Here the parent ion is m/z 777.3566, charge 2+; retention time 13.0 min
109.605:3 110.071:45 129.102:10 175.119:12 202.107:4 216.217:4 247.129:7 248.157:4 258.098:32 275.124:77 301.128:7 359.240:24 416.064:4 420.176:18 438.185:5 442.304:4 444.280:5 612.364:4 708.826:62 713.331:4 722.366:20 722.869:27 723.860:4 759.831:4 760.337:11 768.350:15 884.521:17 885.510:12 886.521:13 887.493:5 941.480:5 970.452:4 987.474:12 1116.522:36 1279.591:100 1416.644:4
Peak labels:
* 175.12 = y1 +R
* 359.24 = y3 +IA
* 987.47 = y8
* 1116.52 = y9 +E
* 1279.59 = y10 +Y
* 1416.64 = y11 +H
* 708.83 = y11^2+
* 275.12 = b2 +HH
* 438.19 = b3 +Y
* 970.45 = y8-NH3
* 420.18 = b3-H2O
* 247.13 = a2
* 768.35 = precursor-H2O^2+
* 301.13 = internal HY
* 110.07 = immonium H
ID: HHYEQQQEDIAR
Reliability: confident
Modified residues: none
Elemental formula: C65H96N22O23
Matched intensity: 69%
Bond coverage: 6 of 11
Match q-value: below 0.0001
Precursor neutral mass: 1552.699 Da

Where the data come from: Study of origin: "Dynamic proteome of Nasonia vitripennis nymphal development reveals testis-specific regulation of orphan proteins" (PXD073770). The material is from Nasonia vitripennis. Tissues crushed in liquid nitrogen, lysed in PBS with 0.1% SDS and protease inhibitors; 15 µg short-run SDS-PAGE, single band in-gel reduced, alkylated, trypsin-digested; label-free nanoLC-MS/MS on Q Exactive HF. The proteins had been digested by trypsin. Run on Q Exactive HF.